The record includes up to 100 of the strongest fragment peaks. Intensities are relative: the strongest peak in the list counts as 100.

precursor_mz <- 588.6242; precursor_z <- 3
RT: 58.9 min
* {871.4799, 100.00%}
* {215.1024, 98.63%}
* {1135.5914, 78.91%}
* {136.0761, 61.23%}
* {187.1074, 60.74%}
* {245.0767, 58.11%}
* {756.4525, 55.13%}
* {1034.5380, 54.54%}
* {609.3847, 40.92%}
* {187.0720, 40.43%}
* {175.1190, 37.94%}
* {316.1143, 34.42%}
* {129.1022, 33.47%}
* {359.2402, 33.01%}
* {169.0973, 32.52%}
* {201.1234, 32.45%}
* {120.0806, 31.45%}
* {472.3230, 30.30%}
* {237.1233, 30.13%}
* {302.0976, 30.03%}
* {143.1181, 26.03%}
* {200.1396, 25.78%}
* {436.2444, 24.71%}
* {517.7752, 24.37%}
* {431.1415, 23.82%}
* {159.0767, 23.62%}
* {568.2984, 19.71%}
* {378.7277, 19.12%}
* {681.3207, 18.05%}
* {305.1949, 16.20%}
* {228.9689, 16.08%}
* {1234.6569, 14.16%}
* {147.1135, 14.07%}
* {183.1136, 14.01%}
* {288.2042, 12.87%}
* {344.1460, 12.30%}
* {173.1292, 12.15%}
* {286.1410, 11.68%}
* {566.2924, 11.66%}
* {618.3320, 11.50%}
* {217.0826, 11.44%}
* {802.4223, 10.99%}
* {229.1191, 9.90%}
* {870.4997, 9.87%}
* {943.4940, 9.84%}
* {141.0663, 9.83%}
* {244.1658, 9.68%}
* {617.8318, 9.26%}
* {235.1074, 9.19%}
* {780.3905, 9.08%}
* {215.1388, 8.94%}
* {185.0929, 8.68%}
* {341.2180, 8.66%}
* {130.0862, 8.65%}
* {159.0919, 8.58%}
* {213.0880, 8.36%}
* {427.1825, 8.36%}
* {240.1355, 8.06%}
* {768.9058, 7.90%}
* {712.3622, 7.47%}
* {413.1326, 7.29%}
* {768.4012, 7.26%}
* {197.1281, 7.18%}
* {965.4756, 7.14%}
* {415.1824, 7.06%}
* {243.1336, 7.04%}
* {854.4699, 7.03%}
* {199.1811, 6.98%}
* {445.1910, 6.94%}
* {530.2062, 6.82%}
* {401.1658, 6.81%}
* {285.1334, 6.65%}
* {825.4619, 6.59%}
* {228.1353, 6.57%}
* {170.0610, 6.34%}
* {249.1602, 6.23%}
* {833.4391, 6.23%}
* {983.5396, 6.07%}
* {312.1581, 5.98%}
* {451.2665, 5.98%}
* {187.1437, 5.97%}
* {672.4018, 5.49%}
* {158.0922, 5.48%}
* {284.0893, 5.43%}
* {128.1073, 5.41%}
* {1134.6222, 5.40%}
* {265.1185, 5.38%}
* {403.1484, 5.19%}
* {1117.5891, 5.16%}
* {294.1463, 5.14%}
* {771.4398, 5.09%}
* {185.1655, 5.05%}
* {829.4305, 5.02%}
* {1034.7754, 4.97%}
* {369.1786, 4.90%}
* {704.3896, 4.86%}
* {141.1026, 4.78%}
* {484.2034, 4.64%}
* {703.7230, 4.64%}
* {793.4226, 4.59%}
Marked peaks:
- 120.0806: Imm-F
- 136.0761: Imm-Y
- 158.0922: y1-NH3
- 159.0767: DA-CO internal
- 173.1292: VT-CO internal
- 175.1190: y1
- 183.1136: VT-H2O internal
- 187.0720: DA internal
- 187.1074: a2
- 201.1234: VT internal
- 215.1024: b2
- 217.0826: DE-CO internal
- 229.1191: EV internal
- 237.1233: TY-CO internal
- 245.0767: DE internal
- 265.1185: TY internal
- 285.1334: FH internal
- 286.1410: b3
- 288.2042: y2
- 302.0976: DAD internal
- 305.1949: y5 2+
- 316.1143: ADE internal
- 344.1460: DEV internal
- 359.2402: y3
- 378.7277: y6 2+
- 401.1658: b4
- 415.1824: ADEV internal
- 431.1415: DADE internal
- 436.2444: y7 2+
- 445.1910: DEVT internal
- 472.3230: y4
- 517.7752: y8 2+
- 530.2062: b5
- 568.2984: y9 2+
- 609.3847: y5
- 617.8318: y10 2+
- 618.3320: y10 2+ iso1
- 756.4525: y6
- 871.4799: y7
- 1034.5380: y8
- 1117.5891: y9-H2O
- 1135.5914: y9
- 1234.6569: y10
Call: VDADEVTYN(+0.98)FHIALR - 80%; VDADEVTYN(+0.98)FHIAIR - 15%

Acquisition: Conditions of this sample: organism: Metallosphaera javensis; material: whole cells; treatment: none (host monoculture). The protease used was trypsin. The spectra come from Orbitrap Exploris 480, and fragmentation was by HCD.